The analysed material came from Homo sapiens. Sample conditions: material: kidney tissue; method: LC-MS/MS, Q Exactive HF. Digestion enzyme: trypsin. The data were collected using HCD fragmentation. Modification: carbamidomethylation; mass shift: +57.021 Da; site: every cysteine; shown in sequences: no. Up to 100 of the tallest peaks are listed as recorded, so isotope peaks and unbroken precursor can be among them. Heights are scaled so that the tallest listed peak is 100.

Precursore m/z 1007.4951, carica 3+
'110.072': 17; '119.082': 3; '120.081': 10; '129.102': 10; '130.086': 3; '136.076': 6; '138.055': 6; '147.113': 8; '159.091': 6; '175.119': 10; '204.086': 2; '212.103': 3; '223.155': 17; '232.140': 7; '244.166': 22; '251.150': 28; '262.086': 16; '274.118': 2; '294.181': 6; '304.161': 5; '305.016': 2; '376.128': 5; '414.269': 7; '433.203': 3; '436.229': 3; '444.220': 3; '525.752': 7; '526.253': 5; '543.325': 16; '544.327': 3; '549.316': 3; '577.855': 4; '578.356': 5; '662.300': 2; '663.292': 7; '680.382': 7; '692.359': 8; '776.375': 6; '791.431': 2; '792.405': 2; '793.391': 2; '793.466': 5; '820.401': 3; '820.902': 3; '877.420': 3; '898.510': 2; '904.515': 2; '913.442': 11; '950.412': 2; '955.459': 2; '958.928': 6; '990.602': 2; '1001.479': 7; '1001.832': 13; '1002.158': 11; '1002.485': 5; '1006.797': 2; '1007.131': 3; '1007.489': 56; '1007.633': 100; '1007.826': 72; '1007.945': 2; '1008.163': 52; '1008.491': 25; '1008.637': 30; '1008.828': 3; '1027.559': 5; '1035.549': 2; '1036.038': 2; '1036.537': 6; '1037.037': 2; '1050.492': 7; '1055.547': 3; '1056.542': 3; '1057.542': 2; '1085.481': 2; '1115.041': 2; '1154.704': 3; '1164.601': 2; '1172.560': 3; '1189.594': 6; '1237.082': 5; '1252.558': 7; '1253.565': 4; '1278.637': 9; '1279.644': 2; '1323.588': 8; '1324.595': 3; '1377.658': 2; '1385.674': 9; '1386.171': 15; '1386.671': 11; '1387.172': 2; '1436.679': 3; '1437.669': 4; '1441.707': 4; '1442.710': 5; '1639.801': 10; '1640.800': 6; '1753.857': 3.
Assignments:
175.119: y1
304.161: y2
433.203: y3
663.292: y5
776.375: y6
913.442: y7
1050.492: y8
525.752: y8(2+)
1252.558: y10
1323.588: y11
662.300: y11(2+)
1436.679: y12
1115.041: y19(2+)
1385.674: y24(2+)
251.150: b2
436.229: b4
549.316: b5
792.405: b7
955.459: b8
223.155: a2
1001.479: p-H2O(3+)
1001.832: p-NH3(3+)
1007.489: p(3+)
110.072: immonium H
136.076: immonium Y
526.253: y8(2+) isotope
1007.826: p(3+) isotope
1008.163: p(3+) 2nd isotope
1008.491: p(3+) 3rd isotope
1253.565: y10 isotope
1324.595: y11 isotope
1386.171: y24(2+) isotope
1386.671: y24(2+) 2nd isotope
1387.172: y24(2+) 3rd isotope
Peptide call: HLGQIENYLQTSSLLASDHHLTEEER
Match probability: 99%
Alternatives: nothing close
Formula: C129H202N38O46
Calculated mass: 3019.4635 Da
Mass error: -0.0 ppm
Share of listed intensity explained: 49%
Protein match: Trafficking protein particle complex subunit 10 (TRAPPC10, P48553)
Protein positions: 531-556
Protein's organism: Homo sapiens
Observed mass: 3019.463 Da
Residues whose order the peaks leave open: H1-L2, G3-Q4, E6-N7, L9-L14, S17-D18, T22-E23